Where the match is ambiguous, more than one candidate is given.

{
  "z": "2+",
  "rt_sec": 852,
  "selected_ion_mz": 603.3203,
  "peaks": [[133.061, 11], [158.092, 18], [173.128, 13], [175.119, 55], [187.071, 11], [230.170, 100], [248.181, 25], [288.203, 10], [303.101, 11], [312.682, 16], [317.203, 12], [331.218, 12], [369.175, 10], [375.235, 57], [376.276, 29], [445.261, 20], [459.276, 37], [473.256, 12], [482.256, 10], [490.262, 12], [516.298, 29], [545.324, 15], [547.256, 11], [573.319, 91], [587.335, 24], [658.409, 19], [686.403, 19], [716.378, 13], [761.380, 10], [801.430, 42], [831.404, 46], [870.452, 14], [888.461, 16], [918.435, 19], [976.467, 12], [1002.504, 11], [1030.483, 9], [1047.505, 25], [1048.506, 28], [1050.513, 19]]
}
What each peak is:
158.092: y1-NH3
175.119: y1
230.170: whole tag
288.203: y2
317.203: b1
375.235: y3
445.261: b2
490.262: y4
516.298: b3
587.335: b4
716.378: b5
761.380: y7
831.404: b6
918.435: b7
Top candidate: [TMT6plex]-SQAAEDSLR, secure
Elemental formula: C46[13C]4H85N14[15N]O19
Calculated mass: 1204.6251 Da
Error: +0.8 ppm
Matched intensity: 45%
Backbone bonds with an ion: 8 of 8
Source protein: Formin homology 2 domain containing 1 (Fhod1, A0A0G2JZ38)
Residues: 921-929
Precursor neutral mass: 1204.626 Da
Order not fixed by the main ion series: none

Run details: organism=Rattus norvegicus. Conditions of this sample: material: whole brain. The protein sample was treated with trypsin for digestion. The peptide ions were fragmented by HCD; the mass spectrometer was Orbitrap Fusion.